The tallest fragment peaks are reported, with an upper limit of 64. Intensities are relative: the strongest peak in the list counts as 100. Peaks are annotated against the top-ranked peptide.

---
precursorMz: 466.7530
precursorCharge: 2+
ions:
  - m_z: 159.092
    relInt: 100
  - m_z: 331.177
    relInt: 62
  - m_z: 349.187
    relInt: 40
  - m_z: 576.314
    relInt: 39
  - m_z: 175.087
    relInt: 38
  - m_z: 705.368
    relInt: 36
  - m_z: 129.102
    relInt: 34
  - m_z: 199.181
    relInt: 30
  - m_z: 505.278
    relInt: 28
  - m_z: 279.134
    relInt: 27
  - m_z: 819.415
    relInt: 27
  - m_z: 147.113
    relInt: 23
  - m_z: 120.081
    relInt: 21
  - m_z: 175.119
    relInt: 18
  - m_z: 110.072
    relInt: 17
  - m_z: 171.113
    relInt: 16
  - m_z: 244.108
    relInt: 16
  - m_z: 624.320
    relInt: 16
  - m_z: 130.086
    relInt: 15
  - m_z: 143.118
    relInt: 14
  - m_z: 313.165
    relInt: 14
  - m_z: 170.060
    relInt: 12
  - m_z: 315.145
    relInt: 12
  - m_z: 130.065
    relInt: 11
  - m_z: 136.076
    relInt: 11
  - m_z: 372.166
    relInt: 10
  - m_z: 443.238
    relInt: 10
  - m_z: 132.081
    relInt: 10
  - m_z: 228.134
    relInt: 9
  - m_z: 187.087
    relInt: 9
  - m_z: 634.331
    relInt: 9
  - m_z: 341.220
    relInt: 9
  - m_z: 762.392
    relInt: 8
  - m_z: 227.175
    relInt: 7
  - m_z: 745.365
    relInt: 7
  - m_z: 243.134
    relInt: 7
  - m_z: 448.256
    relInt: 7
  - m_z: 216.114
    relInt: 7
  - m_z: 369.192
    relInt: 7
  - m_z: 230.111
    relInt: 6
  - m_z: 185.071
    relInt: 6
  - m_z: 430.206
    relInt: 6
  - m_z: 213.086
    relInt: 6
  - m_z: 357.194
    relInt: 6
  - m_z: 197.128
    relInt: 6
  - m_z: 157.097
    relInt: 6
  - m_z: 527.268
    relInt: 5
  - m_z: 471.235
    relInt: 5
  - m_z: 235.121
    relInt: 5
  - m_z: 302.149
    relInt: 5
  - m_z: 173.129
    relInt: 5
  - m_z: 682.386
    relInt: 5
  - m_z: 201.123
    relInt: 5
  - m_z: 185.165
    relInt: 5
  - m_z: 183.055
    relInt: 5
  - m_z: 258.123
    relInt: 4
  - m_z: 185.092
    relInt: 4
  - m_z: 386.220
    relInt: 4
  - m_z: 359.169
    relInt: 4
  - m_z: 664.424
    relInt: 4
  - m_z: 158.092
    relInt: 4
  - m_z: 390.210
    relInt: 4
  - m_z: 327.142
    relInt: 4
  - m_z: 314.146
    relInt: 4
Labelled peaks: y1 (147.113); y2 (349.187); y3 (448.256); y4 (505.278); y5 (576.314); y6 (762.392); y7 (819.415); b2 (171.113); b3 (357.194); y1-H2O (129.102); y1-NH3 (130.086); y2-H2O (331.177); y6-NH3 (745.365); a2 (143.118); int(AGV) (228.134); int(GWA) (315.145); int(GVW(ox)) (359.169); int(GWAG) (372.166); int(AGVW(ox)) (430.206); immonium W (159.092)
Ranked matches:
  LGWAGVW(ox)K, 90%
PTMs: oxidation on W7; Chemical formula: C46H65N11O10; Measured neutral mass: 931.491 Da; Residues the ladder does not order: none

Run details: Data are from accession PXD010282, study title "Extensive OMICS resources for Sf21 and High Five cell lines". Organisms in this study: Spodoptera frugiperda and Trichoplusia ni. The sample: strain: Sf21; material: cells; extract: tryptic peptides, high pH reversed-phase prefractionated; method: MaxQuant Andromeda peak list, HCD FTMS. The sample was digested using trypsin. Note that fragments of known charge are reported as if singly charged.